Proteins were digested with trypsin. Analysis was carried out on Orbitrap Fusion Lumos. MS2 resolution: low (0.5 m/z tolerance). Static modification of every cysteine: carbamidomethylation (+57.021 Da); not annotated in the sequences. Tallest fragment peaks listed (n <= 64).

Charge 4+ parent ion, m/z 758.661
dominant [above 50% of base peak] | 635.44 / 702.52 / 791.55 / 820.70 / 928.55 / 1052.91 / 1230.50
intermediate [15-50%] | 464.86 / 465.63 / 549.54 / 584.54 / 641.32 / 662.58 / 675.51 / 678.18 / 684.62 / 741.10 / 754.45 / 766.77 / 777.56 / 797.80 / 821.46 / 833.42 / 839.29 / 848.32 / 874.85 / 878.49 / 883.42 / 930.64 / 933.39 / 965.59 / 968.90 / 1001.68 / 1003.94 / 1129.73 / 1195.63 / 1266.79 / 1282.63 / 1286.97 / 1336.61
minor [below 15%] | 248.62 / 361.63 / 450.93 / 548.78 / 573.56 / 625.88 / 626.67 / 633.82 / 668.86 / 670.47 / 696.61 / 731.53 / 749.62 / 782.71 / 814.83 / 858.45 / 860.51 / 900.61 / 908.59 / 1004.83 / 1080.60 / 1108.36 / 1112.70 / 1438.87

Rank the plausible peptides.
#1 VRENYEHPAATVLLTAHQALEDLVLTK, 0.99

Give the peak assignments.
mz,ion
464.86,b7^2
548.78,b9^2
573.56,y5
584.54,b10^2
662.58,b5
670.47,y6-18
678.18,b18^3
684.62,b12^2
702.52,y20^3
741.10,b13^2
754.45,prec-18^4
791.55,b6
797.80,b14^2
820.70,b22^3
833.42,y15^2
848.32,b15^2
858.45,b23^3
883.42,b16^2 or y24^3
928.55,b7
930.64,y8
933.39,y17^2
968.90,y18^2
1001.68,y9
1052.91,y20^2
1108.36,b20^2
1129.73,y10
1230.50,b22^2
1266.79,y11
1286.97,b23^2
1336.61,b24^2
1438.87,y13

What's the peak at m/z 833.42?
It is y15^2 at m/z 833.42: the last 15 residues (LLTAHQALEDLVLTK), charge 2+.

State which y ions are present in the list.
y5, y8, y9, y10, y11, y13, y15, y17, y18 and y20.